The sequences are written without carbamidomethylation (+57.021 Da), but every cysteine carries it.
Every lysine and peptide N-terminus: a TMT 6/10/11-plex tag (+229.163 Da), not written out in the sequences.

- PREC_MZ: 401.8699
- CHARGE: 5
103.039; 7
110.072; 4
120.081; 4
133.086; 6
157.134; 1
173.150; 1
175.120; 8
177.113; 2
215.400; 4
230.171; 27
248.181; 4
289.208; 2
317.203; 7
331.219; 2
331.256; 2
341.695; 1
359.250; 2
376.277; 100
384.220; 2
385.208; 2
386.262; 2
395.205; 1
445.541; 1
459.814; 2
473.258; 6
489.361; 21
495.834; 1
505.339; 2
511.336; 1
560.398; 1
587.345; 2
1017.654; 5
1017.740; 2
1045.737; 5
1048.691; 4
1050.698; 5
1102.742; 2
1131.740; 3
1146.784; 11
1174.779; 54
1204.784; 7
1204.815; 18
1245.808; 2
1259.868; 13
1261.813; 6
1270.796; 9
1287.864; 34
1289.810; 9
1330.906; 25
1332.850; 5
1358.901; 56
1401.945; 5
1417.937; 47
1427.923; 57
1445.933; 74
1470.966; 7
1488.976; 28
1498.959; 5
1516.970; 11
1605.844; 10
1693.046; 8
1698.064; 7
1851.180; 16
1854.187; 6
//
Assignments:
* 376.277 = y1 +K
* 489.361 = y2 +L
* 560.398 = y3 +A
* 331.219 = b1 +T
* 1045.737 = b3 +KK
* 1174.779 = b4 +E
* 1287.864 = b5 +L
* 1358.901 = b6 +A
* 1445.933 = b7 +S
* 1516.970 = b8 +A
* 359.250 = y1-NH3
* 1427.923 = b7-H2O
* 1498.959 = b8-H2O
* 1017.740 = a3
* 1146.784 = a4
* 1259.868 = a5
* 1330.906 = a6
* 1417.937 = a7
* 1488.976 = a8
* 230.171 = cleaved tag
Putative peptide: TKKELASALK 99%
Chemical formula: C80[13C]16H169N17[15N]4O23
Monoisotopic mass: 2004.3118 Da
Error: +0.6 ppm
Intensity explained: 73%
Cleavages seen: 8 of 9

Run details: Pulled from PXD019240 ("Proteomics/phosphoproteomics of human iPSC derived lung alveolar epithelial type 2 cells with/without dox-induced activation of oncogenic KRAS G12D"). Material from Homo sapiens was analysed. Sample details: strain: iPSC line with NKX2-1 GFP and SFTPC tdTomato reporters; material: iPSC-derived alveolar epithelial type 2 cells; genotype: doxycycline-inducible KRAS G12D in AAVS1; extract: whole proteome; tmt mix: doxycycline vs vehicle. For digestion, trypsin was used. Instrument of acquisition: Q Exactive HF-X. Processing: isotope clusters collapsed and converted to charge 1; other peaks left as measured.